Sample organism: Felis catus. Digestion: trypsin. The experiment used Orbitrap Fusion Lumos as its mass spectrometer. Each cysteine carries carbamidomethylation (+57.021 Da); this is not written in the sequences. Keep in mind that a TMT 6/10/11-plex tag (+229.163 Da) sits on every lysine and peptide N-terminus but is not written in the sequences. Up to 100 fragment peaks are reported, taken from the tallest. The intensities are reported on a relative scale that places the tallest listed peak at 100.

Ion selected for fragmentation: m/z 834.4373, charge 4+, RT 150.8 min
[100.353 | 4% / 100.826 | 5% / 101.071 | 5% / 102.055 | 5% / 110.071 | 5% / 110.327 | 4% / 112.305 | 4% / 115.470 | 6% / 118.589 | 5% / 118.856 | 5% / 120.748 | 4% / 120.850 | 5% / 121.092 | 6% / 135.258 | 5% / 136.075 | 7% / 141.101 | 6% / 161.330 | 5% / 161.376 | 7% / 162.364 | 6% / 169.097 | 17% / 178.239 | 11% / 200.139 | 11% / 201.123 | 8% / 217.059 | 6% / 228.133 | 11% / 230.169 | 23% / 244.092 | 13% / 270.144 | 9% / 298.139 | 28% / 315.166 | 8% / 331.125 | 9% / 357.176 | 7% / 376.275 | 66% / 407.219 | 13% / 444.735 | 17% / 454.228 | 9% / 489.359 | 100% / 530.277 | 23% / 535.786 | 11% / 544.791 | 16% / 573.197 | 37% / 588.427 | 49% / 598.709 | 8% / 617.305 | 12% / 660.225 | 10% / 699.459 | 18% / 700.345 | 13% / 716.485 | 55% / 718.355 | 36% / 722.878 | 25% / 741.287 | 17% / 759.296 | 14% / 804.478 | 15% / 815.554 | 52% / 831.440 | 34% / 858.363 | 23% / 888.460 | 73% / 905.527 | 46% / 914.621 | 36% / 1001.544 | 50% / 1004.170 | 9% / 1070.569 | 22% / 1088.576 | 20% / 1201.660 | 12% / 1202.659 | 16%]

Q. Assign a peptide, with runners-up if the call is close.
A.
- GQDSTLGLSLNESMPAECDSVVVQVLK: 99%

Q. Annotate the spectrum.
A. Q immonium = 101.071, E immonium = 102.055, internal-PA-CO = 141.101, internal-PA = 169.097, internal-LN-CO = 200.139, internal-LS = 201.123, internal-LN = 228.133, tag ion = 230.169, internal-QD = 244.092, internal-PAE = 298.139, internal-SLN = 315.166, internal-QDS = 331.125, internal-LNE = 357.176, y1 = 376.275, y2 = 489.359, b3 = 530.277, internal-PAECD = 573.197, y3 = 588.427, b4 = 617.305, internal-PAECDS = 660.225, y4-NH3 = 699.459, b5-H2O = 700.345, y4 = 716.485, b5 = 718.355, y5 = 815.554, b6 = 831.440, b7 = 888.460, y6 = 914.621, b8 = 1001.544, b9-H2O = 1070.569, b9 = 1088.576, b10 = 1201.660, b10 13C = 1202.659